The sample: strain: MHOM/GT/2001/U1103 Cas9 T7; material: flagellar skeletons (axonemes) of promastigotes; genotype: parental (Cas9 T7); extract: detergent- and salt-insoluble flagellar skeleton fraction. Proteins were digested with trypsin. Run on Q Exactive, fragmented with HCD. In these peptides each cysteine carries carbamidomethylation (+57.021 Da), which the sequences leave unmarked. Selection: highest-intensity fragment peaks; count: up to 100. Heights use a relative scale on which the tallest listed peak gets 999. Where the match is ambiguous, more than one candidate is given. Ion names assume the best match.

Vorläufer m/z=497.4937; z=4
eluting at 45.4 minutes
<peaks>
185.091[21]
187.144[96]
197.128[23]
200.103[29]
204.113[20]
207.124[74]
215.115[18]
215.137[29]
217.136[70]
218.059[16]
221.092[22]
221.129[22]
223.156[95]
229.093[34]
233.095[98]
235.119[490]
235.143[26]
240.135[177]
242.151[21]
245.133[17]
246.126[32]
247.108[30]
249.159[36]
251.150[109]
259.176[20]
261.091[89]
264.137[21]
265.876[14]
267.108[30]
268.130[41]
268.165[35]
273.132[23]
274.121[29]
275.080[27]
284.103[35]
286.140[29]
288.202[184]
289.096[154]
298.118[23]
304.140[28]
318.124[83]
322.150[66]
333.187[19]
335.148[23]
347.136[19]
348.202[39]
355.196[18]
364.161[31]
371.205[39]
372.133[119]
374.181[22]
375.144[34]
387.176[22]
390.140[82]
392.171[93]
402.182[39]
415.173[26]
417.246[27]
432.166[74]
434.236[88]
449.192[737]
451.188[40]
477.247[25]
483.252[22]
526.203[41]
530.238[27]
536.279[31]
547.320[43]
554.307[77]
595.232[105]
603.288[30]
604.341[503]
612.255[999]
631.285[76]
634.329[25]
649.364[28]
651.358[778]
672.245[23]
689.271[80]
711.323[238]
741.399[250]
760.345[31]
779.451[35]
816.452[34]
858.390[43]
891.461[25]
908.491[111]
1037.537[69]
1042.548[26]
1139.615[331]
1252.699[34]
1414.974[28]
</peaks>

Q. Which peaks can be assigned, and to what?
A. y2 +LR 288.202, y3 +E 417.246, y4 +H 554.307, y5 +P 651.358, y6 +K 779.451, y7 +E 908.491, y8 +E 1037.537, b3 +GGN 229.093, b4 +W 415.173, y5-NH3 634.329, y7-NH3 891.461, b5-NH3 526.203, b6-NH3 689.271, a4 387.176

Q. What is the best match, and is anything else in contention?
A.
- GGNWQYIMEEKPHELR (0.99)

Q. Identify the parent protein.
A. Flagellar attachment zone protein 1 conserved domain-containing protein (LMXM_21_1240, E9AVA8), residues 685 to 700.

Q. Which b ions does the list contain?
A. b3 and b4.

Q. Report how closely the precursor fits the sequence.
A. The computed m/z is 497.4927; the error is therefore +2.0 ppm.